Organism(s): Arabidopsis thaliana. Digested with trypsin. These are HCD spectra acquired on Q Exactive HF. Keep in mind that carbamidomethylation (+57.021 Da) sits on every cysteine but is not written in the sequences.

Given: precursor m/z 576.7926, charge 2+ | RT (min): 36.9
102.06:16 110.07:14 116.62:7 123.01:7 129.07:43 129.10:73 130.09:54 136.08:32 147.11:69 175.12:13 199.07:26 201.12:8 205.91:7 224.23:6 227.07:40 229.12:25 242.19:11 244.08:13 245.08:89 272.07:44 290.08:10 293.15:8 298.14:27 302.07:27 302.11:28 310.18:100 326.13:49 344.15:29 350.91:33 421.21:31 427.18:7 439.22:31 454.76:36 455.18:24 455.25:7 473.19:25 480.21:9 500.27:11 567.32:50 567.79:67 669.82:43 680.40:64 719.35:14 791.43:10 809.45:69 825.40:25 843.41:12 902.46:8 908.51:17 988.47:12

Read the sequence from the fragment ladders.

The precursor's neutral mass is 1151.571 Da, given m/z 576.7926 and charge 2+.

y ladder as read from the C-terminus, with water plus a proton (19.018) as the base:
y1 147.11: +128.09 = K
y2 310.18: +163.07 = Y
y3 439.22: +129.04 = E
y4 567.32: +128.10 = K
y5 680.40: +113.08 = L/I
y6 809.45: +129.05 = E
y7 908.51: +99.06 = V
Step from the last y ion to MH+: 244.07 = a gap that could be D + E

Starting from a proton (1.007), the b series reads from the N-terminus:
b2 245.08: +244.07 = a gap that could be D + E, or M(+15.99) + P
b3 344.15: +99.07 = V
b4 473.19: +129.04 = E
b 843.41: +370.22 = a gap, not read here
Going from the last b ion to the whole peptide (MH+ minus water): 291.16 = a gap that could be K + Y

Reading, N- to C-terminus: (244.07 Da)VELKEYK (unresolved stretches are given as masses). L = Leu or Ile.

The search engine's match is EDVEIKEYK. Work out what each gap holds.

ED accounts for the 244.07 gap (calc. 244.070).
The peptide's calculated mass is 1151.571 Da.

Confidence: confident, 99%
Fragment annotation: 147.11: y1 | 310.18: y2 | 439.22: y3 | 567.32: y4 | 680.40: y5 | 809.45: y6 | 908.51: y7 | 454.76: y7++ | 245.08: b2 | 344.15: b3 | 473.19: b4 | 843.41: b7 | 129.10: y1-H2O | 130.09: y1-NH3 | 293.15: y2-NH3 | 421.21: y3-H2O | 791.43: y6-H2O | 227.07: b2-H2O | 326.13: b3-H2O | 455.18: b4-H2O | 825.40: b7-H2O | 988.47: b8-H2O | 102.06: a1 | 567.79: precursor-H2O++ | 201.12: internal VE-CO | 229.12: internal VE | 242.19: internal IK | 500.27: internal EIKE | 136.08: Imm-Y